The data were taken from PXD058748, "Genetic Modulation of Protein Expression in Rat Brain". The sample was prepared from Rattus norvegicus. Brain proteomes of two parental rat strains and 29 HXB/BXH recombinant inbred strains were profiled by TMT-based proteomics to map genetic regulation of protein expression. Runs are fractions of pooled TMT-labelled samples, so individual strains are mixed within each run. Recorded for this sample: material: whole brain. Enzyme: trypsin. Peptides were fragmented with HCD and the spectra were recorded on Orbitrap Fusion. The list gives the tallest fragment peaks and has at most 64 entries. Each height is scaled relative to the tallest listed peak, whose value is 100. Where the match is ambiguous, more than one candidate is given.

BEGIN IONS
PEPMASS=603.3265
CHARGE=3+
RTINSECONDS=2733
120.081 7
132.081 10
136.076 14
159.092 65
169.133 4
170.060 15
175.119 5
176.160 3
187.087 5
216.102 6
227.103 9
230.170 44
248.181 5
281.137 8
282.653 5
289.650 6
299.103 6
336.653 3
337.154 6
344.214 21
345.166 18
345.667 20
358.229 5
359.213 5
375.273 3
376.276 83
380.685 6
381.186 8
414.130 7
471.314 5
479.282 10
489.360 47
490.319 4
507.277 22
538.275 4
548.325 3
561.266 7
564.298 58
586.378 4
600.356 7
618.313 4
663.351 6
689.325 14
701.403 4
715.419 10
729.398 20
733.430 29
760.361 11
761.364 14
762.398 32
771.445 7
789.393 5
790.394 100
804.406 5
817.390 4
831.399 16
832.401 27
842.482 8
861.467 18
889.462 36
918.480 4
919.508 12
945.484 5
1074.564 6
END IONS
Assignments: 136.076 [imm Y] | 159.092 [imm W] | 227.103 [int PE] | 230.170 [intact tag] | 344.214 [b1] | 376.276 [y1] | 479.282 [a2] | 489.360 [y2] | 507.277 [b2] | 564.298 [b3] | 586.378 [y3-H2O] | 715.419 [y4-H2O] | 733.430 [y4] | 762.398 [a5] | 790.394 [b5] | 861.467 [a6] | 889.462 [b6] | 919.508 [y5]
Proposed sequence: [TMT6plex]-NYGPEVWEDIK[TMT6plex] (prob. 0.99)
Modified residues: a TMT 6/10/11-plex tag on the N-terminus and a TMT 6/10/11-plex tag on K11
Intensity explained: 64%
Cleavages seen: 8 of 10
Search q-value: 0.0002
Order taken from the database: P4-E5, E8-D9